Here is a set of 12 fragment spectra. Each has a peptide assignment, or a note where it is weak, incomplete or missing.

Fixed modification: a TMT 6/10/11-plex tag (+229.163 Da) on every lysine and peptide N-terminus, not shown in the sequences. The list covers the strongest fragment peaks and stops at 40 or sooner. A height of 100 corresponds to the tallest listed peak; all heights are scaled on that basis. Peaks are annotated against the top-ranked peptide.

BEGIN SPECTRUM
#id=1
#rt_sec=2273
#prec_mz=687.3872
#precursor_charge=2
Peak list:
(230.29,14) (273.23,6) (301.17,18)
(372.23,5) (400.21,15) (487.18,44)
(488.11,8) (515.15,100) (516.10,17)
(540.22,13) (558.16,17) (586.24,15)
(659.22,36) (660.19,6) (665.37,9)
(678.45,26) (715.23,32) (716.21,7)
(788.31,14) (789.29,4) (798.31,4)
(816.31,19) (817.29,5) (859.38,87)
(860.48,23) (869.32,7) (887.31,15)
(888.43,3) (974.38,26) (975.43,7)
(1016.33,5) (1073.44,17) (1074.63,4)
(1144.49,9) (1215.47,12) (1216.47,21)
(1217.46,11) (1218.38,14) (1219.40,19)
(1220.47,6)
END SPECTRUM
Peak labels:
ion	m/z
y3 +AE[Dehydrated]K	558.16
y4 +T	659.22
y5 +E	788.31
y6 +A	859.38
y7 +D	974.38
y8 +V	1073.44
b1 +A	301.17
b2 +V	400.21
b3 +D	515.15
b4 +A	586.24
b5 +E	715.23
b6 +T	816.31
b7 +A	887.31
y3-H2O	540.22
b6-H2O	798.31
b7-H2O	869.32
a1	273.23
a2	372.23
y2 or a3	487.18
prec-H2O++	678.45
b3 13C	516.10
y4 13C	660.19
b5 13C	716.21
y5 13C	789.29
b6 13C	817.29
y6 13C	860.48
b7 13C	888.43
y7 13C	975.43
y8 13C	1074.63
Best hit: AVDAETAE[Dehydrated]K
P(correct): 90%
Next best: -
Modifications: dehydration on E8
Theoretical neutral mass: 1372.7604 Da
Residues the ladder does not order: E8-K9

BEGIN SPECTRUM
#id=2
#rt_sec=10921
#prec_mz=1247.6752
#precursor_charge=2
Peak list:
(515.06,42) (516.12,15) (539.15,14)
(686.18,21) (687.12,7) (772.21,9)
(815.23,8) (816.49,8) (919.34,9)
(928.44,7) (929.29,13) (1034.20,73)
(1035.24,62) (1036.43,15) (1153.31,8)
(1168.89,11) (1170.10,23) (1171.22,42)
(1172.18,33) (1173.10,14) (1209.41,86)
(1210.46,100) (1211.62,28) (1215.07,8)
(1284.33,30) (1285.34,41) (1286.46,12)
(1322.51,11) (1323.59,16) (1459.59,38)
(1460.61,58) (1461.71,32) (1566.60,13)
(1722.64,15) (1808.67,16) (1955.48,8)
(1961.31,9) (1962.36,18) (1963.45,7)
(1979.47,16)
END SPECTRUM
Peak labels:
ion	m/z
y2 +YK	539.15
y3 +F	686.18
y4 +E	815.23
y5 +L	928.44
y8 +PAL	1209.41
y9 +L	1322.51
y10 +H	1459.59
b3 +IGD	515.06
b5 +QE	772.21
b6 +F	919.34
b7 +D	1034.20
b8 +H	1171.22
b9 +L	1284.33
b8-H2O	1153.31
b3 13C	516.12
y3 13C	687.12
b8 13C	1172.18
Best hit: IGDQEFDHLPALLEFYK selected as M+1
P(correct): 99%
Next best: -
Modifications: only the fixed ones
Theoretical neutral mass: 2492.3357 Da
Residues the ladder does not order: I1-D3, Q4-E5, P10-L12, Y16-K17

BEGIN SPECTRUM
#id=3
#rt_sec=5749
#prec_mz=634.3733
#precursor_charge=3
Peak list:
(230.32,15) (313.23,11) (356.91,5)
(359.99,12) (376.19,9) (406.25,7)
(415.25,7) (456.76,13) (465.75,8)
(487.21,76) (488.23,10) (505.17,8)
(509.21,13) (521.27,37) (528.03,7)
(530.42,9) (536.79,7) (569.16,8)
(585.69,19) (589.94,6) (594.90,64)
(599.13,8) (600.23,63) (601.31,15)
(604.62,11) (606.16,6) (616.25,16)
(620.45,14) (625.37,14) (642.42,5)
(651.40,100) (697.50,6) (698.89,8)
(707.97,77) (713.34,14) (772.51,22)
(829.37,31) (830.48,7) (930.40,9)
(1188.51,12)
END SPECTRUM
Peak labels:
ion	m/z
y1 +K	376.19
y2 +E[Dehydrated]	487.21
y3 +L	600.23
y4 +I	713.34
y7++ +TEE	536.79
b6	829.37
b6++	415.25
b7 +T	930.40
b7++	465.75
b8++ +E	530.42
b9 +E	1188.51
b9++	594.90
b10++ +I	651.40
b11++ +L	707.97
b6-H2O++	406.25
b7-H2O++	456.76
b8-H2O++	521.27
b9-H2O++	585.69
b10-H2O++	642.42
b11-H2O++	698.89
y2 13C	488.23
b6 13C	830.48
Best hit: NLATTVTEEILE[Dehydrated]K
P(correct): 90%
Next best: -
Modifications: dehydration on E12
Theoretical neutral mass: 1900.0923 Da
Residues the ladder does not order: N1-V6

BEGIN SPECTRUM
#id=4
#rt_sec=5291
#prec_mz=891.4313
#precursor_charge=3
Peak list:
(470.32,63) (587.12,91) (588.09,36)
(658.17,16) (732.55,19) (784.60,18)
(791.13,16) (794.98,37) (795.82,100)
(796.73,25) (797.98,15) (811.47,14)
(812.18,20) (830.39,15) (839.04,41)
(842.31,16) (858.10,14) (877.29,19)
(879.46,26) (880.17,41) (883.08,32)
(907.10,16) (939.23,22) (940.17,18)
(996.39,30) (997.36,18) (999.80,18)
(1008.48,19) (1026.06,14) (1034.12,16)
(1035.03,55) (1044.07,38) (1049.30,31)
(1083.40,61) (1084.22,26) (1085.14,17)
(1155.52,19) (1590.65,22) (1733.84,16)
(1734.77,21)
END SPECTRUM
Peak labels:
ion	m/z
y5	587.12
y6 +A	658.17
y8 +PS	842.31
y9 +P	939.23
y9++	470.32
y10 +G	996.39
y11 +S	1083.40
y16++	812.18
b6	879.46
b8 +GL	1049.30
b13++	795.82
b14++ +S	839.04
b15 +G	1733.84
b18++ +PPS	1008.48
b16-H2O++	907.10
y5 13C	588.09
y10 13C	997.36
y11 13C	1084.22
Best hit: NVMSAFGLTD[Dehydrated]DQVSGPPSAPAEDR
P(correct): 15%
Next best: NVMSAFGLTDD[Dehydrated]QVSGPPSAPAEDR (15%); NVMSAFGLT[Dehydrated]DDQVSGPPSAPAEDR (10%)

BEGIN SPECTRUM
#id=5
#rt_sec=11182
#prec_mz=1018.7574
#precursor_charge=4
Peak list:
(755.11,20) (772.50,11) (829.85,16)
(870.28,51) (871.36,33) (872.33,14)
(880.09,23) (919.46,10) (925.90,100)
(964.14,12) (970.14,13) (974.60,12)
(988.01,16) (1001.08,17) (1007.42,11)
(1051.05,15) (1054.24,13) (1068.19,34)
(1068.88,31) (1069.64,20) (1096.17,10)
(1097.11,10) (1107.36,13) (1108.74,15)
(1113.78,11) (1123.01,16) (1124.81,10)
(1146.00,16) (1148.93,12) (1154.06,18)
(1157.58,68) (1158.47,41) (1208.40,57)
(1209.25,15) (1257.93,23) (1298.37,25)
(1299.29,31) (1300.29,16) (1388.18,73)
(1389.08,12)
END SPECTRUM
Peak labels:
ion	m/z
y22++	1157.58
y24++ +VT	1257.93
y26++ +PY	1388.18
y30+++	1068.19
b5	755.11
b6 +D	870.28
b10	1298.37
y9 or b8	1096.17
y21++ or y22-H3PO4++	1108.74
y23++ or y24-H3PO4++	1208.40
b6 13C	871.36
Best hit: GIQNIDPESDPYVTPGSVLGGTATS[Phospho]PIVDTDHQLLR
P(correct): 60%
Next best: GIQNIDPESDPYVTPGSVLGGTATSPIVDT[Phospho]DHQLLR (5%)

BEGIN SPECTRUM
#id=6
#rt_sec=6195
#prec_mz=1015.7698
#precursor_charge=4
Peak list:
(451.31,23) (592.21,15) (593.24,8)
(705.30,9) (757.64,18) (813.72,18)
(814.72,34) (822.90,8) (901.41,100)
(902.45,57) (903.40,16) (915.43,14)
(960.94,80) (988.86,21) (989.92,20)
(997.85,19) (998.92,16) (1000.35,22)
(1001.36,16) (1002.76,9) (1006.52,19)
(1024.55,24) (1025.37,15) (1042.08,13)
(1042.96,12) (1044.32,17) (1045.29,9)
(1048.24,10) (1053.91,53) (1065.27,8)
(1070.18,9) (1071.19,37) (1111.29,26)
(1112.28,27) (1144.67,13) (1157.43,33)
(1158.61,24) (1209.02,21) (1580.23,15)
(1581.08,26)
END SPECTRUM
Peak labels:
ion	m/z
y3 +SEK	592.21
y4 +L	705.30
y6 +PV	901.41
y6++	451.31
y7 +V	1000.35
y17++	1006.52
y18++ +A	1042.08
b7	915.43
b8 +E	1044.32
b9 +I	1157.43
b14++	822.90
b17++ +QFG	988.86
b18++ +A	1024.55
b22++	1209.02
b29++	1580.23
y6 13C	902.45
y7 13C	1001.36
b8 13C	1045.29
b9 13C	1158.61
Best hit: NGQESGLEIGTDTIQFGAPASNGNENEVVPVLSEK selected as M+1
P(correct): 85%
Next best: -
Modifications: only the fixed ones
Theoretical neutral mass: 4058.0486 Da
Residues the ladder does not order: N1-L7, G10-I14, Q15-G17, P19-N22, G23-V28, P30-V31, S33-K35

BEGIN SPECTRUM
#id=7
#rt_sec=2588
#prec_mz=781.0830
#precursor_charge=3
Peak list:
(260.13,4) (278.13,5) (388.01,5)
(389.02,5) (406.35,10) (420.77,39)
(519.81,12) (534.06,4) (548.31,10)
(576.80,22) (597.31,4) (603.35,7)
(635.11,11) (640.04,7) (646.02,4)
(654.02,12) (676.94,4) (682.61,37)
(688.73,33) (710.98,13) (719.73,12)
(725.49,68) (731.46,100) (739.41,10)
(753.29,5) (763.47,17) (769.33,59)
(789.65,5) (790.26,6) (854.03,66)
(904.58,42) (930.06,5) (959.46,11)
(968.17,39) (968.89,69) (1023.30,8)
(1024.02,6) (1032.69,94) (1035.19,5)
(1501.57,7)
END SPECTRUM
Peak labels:
ion	m/z
y2 +QM	278.13
y3 +Q	406.35
y4 +Q	534.06
y5 +T	635.11
y6 +Q	763.47
y16	1501.57
y17++ +K	930.06
b4++	420.77
b6++ +PT	519.81
b7++ +G	548.31
b8++ +G	576.80
b10++ +PG	654.02
b11++ +G	682.61
b12++ +G	710.98
b13++ +G	739.41
b14++ +T	790.26
b15++ +Q	854.03
b16++ +T	904.58
b17++ +Q	968.89
b18++ +Q	1032.69
y2-H2O	260.13
b17-H2O++	959.46
Best hit: GPVKPTGGPGGGGTQTQQQM
P(correct): 99%
Next best: -
Modifications: only the fixed ones
Theoretical neutral mass: 2340.2262 Da
Residues the ladder does not order: G1-V3, P5-T6, P9-G10, Q19-M20

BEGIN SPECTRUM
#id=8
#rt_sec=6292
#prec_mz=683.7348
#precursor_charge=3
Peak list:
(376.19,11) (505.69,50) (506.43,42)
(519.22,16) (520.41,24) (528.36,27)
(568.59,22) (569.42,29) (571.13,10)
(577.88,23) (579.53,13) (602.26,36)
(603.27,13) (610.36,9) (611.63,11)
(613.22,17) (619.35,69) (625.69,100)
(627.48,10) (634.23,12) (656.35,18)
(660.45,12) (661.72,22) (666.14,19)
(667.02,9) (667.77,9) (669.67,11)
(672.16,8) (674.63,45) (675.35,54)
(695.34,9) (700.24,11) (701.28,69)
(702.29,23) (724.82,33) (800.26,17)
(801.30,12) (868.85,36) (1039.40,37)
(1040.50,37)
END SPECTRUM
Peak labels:
ion	m/z
y1 +K	376.19
y3 +E[Dehydrated]D	602.26
y4 +V	701.28
y5 +V	800.26
y7++ +PL	505.69
b4	700.24
b7 +PEL	1039.40
b7++	520.41
b8++ +P	568.59
b9++ +L	625.69
b10++ +V	674.63
y11++ or b11++	724.82
y3 13C	603.27
y4 13C	702.29
Best hit: IEEVPELPLVVE[Dehydrated]DK
P(correct): 45%
Next best: IEEVPELPLVVED[Dehydrated]K (45%)

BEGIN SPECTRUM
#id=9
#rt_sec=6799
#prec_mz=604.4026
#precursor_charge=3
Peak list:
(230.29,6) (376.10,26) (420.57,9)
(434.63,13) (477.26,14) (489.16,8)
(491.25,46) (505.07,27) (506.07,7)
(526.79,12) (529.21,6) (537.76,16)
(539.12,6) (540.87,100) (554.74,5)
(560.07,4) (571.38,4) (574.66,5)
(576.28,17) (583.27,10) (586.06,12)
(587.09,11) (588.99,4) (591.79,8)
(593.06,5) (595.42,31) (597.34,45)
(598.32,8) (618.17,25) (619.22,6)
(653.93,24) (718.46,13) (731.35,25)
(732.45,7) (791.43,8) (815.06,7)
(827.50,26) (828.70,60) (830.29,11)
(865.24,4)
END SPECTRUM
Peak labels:
ion	m/z
y1 +K	376.10
y2 +E	505.07
y3 +I	618.17
y5 +LV	830.29
b4++	434.63
b5++ +L	491.25
b7++ +LV	597.34
b8++ +I	653.93
b9++ +E	718.46
y2 13C	506.07
y3 13C	619.22
Best hit: KGE[Dehydrated]ILLVIEK
P(correct): 80%
Next best: KGE[Dehydrated]ILVLIEK (10%)

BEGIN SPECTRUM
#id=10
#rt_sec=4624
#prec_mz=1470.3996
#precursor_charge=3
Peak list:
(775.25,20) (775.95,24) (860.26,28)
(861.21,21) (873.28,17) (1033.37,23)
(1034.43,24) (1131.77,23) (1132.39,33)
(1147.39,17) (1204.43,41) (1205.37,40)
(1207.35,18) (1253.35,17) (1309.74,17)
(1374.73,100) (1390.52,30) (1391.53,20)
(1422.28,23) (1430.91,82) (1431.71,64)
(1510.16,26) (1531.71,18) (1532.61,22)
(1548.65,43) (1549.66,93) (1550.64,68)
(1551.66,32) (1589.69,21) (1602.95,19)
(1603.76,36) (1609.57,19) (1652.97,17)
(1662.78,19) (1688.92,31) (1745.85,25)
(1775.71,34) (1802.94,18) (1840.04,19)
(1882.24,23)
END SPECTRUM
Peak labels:
ion	m/z
y9	1033.37
y15	1662.78
y28++	1609.57
y29++ +S	1652.97
y32++ +SSA	1775.71
y33++ +E	1840.04
b5	860.26
b7 +SS	1034.43
b12++	873.28
b17++	1131.77
b21++	1309.74
b25++	1510.16
b26++ +W	1602.95
b28++ +GN[Deamidated]	1688.92
b31++ +GGN	1802.94
b33++ +AS	1882.24
b10++ or y14++	775.25
y27++ or b23++	1430.91
b10-H2O or y14-H2O	1531.71
b10-NH3 or y14-NH3	1532.61
y14 or b10	1549.66
b12 or b30++	1745.85
Best hit: NSNWESSASKPVSGWGEGGQNEIGTWGN[Deamidated]GGNASLASK
P(correct): 20%
Next best: NSNWESSASKPVSGWGEGGQNEIGTWGNGGNASLASK selected as M+1 (20%); NSNWESSASKPVSGWGEGGQN[Deamidated]EIGTWGNGGNASLASK (15%); NSNWESSASKPVSGWGEGGQ[Deamidated]NEIGTWGNGGNASLASK (10%)

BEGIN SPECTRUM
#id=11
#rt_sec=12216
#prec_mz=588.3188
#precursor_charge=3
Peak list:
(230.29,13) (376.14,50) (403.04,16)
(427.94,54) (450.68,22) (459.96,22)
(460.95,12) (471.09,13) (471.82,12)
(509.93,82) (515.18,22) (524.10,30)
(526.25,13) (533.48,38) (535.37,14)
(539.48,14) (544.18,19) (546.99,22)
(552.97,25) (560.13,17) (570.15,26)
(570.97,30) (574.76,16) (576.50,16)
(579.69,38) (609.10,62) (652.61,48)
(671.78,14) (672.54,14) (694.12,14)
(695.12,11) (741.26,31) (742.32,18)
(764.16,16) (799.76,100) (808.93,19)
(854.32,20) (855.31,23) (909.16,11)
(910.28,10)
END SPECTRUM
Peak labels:
ion	m/z
y4	403.04
y5 +G	459.96
y6 +S	546.99
y7 +F	694.12
y9 +SQ	909.16
b3 +LGD	515.18
b5 +LL	741.26
b6 +I	854.32
b7++ +S	471.09
b8++ +Q	535.37
b9++ +F	609.10
b10++ +S	652.61
b8-H2O++	526.25
b11-H2O++	671.78
b5 13C	742.32
Best hit: LGDLLISQFSGPSAE
P(correct): 90%
Next best: -
Modifications: only the fixed ones
Theoretical neutral mass: 1761.9352 Da
Residues the ladder does not order: L1-D3, P12-E15

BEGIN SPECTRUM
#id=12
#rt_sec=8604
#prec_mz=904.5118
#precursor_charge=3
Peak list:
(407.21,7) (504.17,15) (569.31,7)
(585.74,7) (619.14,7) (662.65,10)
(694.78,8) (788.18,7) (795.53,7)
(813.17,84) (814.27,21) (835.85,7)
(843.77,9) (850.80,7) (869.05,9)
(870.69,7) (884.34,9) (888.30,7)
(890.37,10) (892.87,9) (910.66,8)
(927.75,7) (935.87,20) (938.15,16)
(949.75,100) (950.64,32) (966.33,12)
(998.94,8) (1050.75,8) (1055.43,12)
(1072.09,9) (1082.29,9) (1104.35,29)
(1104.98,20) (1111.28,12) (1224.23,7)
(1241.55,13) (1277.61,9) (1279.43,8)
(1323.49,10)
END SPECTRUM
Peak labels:
ion	m/z
y2 +QK	504.17
y3 +D	619.14
y5 +PP	813.17
y5++	407.21
y6++ +K	585.74
y7 +A	1241.55
y8++ +F	694.78
y15++	1072.09
b3 +D[Dehydrated]LE	569.31
b6 +GEN	869.05
b8 +IE	1111.28
b9 +I	1224.23
b10 +V	1323.49
b10++	662.65
b13++ +FAK	949.75
b14++ +P	998.94
b16++ +PD	1104.35
y5 13C	814.27
Best hit: D[Dehydrated]LEGENIEIVFAKPPDQK
P(correct): 45%
Next best: DLE[Dehydrated]GENIEIVFAKPPDQK (40%)

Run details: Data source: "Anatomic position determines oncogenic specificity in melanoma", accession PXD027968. Sample source (organism): Homo sapiens. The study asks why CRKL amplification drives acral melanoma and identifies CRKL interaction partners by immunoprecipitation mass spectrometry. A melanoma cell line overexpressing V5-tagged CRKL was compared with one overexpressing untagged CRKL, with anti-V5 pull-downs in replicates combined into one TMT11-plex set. Experimental condition: strain: WM3918; material: melanoma cells; genotype: CRKL overexpression; extract: anti-V5 immunoprecipitation; multiplexed groups: V5-tagged CRKL bait (6 replicates) and untagged CRKL control (5 replicates). Cleavage enzyme: trypsin. Which instrument and fragmentation? Orbitrap Fusion Lumos and CID. Expect fragment mass errors of up to 0.5 m/z.